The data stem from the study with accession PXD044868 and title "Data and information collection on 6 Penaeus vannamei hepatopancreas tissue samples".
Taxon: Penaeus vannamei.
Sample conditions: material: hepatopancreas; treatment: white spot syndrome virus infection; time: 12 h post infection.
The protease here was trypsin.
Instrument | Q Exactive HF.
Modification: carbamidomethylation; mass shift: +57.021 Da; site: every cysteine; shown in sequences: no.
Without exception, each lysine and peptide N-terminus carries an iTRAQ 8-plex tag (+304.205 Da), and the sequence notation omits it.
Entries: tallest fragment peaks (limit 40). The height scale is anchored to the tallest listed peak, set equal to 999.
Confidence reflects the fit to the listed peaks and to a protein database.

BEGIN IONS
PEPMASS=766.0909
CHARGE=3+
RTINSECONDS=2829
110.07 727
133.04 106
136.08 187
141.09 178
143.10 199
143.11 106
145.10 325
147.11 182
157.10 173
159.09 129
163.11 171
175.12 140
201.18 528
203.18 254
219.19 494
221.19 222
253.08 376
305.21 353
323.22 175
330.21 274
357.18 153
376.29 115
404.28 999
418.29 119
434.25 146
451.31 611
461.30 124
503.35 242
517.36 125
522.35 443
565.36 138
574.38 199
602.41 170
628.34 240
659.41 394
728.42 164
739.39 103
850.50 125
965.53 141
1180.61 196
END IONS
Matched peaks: 451.31 y1, 522.35 y2, 659.41 y3, 330.21 y3 2+, 404.28 b1, 461.30 b2, 574.38 b3, 850.50 b5, 965.53 b6, 1180.61 b8, 376.29 a1, 110.07 imm H, 133.04 imm C(cam), 305.21 cleaved tag
Call: VGLFEDTNLCAIHAK, confident, 99%
PTMs: only the fixed ones | Chemical formula: C88[13C]14H166N26[15N]2O29S | Calculated mass: 2295.2507 Da | Precursor mass error: +0.1 ppm | Bonds covered: 9 of 14 | Measured neutral mass: 2295.251 Da | Order not shown by the fragments: F4-E5, T7-N8, L9-I12